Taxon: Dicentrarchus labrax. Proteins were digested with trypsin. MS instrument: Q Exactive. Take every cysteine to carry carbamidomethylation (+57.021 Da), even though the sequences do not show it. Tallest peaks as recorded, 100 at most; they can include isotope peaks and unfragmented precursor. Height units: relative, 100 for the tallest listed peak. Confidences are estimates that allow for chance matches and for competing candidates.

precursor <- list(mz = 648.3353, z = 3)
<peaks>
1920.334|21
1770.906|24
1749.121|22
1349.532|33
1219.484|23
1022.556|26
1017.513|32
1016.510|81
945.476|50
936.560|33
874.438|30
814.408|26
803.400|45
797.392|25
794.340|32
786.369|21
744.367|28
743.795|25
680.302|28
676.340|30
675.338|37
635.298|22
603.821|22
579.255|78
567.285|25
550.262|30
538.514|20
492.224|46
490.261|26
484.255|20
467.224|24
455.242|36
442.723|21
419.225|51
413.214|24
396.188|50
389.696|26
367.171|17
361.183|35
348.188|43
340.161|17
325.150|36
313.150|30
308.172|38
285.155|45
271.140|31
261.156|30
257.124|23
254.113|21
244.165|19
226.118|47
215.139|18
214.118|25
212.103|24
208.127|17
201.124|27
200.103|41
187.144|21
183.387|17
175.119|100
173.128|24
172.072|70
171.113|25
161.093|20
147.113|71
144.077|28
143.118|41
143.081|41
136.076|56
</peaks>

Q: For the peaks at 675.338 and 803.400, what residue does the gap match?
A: The two peaks differ by 128.062; this matches glutamine (Q), residue mass 128.059.

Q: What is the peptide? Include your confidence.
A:
1) QAAAAATQTIAAAQNAAASNK (prob. 99%)

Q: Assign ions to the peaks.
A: 147.113: y1; 200.103: b2; 214.118: AAA internal; 254.113: b3-NH3; 257.124: NAA internal; 261.156: y2; 271.140: b3; 285.155: AAAA internal; 325.150: b4-NH3; 348.188: y3; 396.188: b5-NH3; 413.214: b5; 419.225: y4; 467.224: b6-NH3; 484.255: b6; 490.261: y5; 567.285: b7-H2O; 675.338: y7; 676.340: y7 13C; 786.369: y8-NH3; 803.400: y8; 814.408: b9; 874.438: y9; 945.476: y10; 1016.510: y11; 1017.513: y11 13C

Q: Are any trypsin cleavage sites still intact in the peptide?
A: None.

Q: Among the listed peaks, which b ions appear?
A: b2, b3, b5, b6 and b9.

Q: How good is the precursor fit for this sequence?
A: A theoretical m/z of 648.3362 puts the error at -1.4 ppm.

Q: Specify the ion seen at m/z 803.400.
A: Peak at m/z 803.400, assigned y8: the last 8 residues (QNAAASNK), charge 1+.